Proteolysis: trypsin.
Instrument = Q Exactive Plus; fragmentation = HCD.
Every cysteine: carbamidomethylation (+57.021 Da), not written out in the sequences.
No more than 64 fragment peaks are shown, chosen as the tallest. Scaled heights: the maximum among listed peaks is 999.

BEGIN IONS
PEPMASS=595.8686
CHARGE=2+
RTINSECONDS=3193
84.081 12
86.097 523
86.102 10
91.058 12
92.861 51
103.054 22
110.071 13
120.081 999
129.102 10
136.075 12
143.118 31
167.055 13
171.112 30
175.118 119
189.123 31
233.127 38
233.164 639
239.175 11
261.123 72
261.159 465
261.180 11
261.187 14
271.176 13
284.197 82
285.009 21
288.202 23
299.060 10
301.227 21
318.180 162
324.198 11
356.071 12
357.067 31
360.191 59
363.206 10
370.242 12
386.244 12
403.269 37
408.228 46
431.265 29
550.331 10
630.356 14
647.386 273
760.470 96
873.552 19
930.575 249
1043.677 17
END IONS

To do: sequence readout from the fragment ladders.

The neutral mass calculated from the precursor m/z 595.8686 and charge 2+ is 1189.723 Da.

The y series goes from the C-terminus, and its starting value is water plus a proton (19.018):
y1 175.118: +156.100 = R
y2 288.202: +113.084 = L/I
y4 550.331: +262.129 = possibly V + Y (order not shown)
y5 647.386: +97.055 = P
y6 760.470: +113.084 = L/I
y7 873.552: +113.082 = L/I
y8 930.575: +57.023 = G
Final y -> MH+: 260.15 = possibly F + L/I (order not shown)

For the b series, read from the N-terminus and start from a proton (1.007):
b2 261.159: +260.152 = possibly F + L/I (order not shown)
b3 318.180: +57.021 = G
b4 431.265: +113.085 = L/I

What the steps support is <260.152>GLLP<262.129>LR; they leave the rest open. Mass does not tell L from I, so L stands for either.

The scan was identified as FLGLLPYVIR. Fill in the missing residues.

- FL: calculated 260.152, observed 260.152
- YV: calculated 262.132, observed 262.129
Its calculated mass is 1189.722 Da, and the precursor gives 1189.723.

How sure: firm
Identified fragments:
86.097 imm(L/I)
120.081 imm(F)
136.075 imm(Y)
143.118 int LG-CO
171.112 int LG
175.118 y1
233.127 int PY-CO
233.164 a2
261.123 int PY
261.159 b2
271.176 y2-NH3
284.197 int LGL
288.202 y2
318.180 b3
324.198 y5^2
360.191 int PYV
370.242 y3-NH3
403.269 a4
431.265 b4
550.331 y4
630.356 y5-NH3
647.386 y5
760.470 y6
873.552 y7
930.575 y8